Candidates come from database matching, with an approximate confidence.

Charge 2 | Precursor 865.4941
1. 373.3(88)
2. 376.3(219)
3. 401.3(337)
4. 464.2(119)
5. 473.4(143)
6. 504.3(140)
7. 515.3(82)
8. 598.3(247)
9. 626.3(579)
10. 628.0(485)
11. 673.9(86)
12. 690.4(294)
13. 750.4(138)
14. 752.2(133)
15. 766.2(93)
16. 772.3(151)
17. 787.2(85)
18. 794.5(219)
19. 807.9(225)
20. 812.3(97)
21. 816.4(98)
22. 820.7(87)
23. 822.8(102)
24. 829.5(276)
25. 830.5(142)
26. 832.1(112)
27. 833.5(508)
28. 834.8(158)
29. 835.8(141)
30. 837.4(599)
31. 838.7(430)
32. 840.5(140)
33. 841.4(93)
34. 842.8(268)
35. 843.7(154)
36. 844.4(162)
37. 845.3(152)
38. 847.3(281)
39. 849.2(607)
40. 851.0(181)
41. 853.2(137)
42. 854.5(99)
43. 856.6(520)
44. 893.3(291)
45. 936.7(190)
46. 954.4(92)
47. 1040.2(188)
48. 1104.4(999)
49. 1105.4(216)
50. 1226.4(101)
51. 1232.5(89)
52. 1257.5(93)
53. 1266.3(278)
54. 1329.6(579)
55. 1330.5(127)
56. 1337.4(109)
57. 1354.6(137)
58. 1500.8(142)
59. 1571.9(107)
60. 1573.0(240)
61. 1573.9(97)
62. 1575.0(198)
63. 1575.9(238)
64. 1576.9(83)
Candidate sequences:
1. (tmt)-GNPQPAVFWQK(tmt) 99%
Formula: C76[13C]8H126N18[15N]2O19; Intensity explained: 40%; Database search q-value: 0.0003; Protein match: Roundabout homolog 2 (ROBO2, Q9HCK4); Location: 339-349; Taxon: Homo sapiens
Peak labels:
- 376.3: y1
- 504.3: y2
- 690.4: y3
- 837.4: y4
- 936.7: y5
- 1104.4: y7
- 1232.5: y8
- 1329.6: y9
- 401.3: b2
- 626.3: b4
- 794.5: b6
- 1354.6: b10
- 373.3: a2
- 598.3: a4
- 856.6: precursor-H2O²⁺
- 1105.4: y7 iso1
- 1330.5: y9 iso1

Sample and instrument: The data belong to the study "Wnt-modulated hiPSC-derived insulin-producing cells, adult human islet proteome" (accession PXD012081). In terms of species, the sample is from Homo sapiens. The sample was digested using trypsin. These are CID spectra acquired on Orbitrap Fusion. Fragment masses are of low resolution, good to about 0.5 m/z.